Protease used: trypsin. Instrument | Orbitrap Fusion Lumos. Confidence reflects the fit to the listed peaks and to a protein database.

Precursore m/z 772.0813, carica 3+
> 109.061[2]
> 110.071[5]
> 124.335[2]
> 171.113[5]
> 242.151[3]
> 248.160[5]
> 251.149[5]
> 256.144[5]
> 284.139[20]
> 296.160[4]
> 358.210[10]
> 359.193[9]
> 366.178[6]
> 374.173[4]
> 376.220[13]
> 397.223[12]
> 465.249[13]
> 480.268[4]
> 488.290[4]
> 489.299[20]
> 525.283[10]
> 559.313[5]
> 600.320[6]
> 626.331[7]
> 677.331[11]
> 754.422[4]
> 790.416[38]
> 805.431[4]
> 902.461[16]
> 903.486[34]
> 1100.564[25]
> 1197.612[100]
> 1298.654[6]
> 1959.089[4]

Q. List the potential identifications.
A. HLDVPDIIITPPTPTGMMLPR
How sure: 99%

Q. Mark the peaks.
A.
902.46,y8
1100.56,y10
1197.61,y11
1298.65,y12
251.15,b2
366.18,b3
465.25,b4
677.33,b6
790.42,b7
903.49,b8
559.31,b10++
296.16,internal-TPP
110.07,immonium H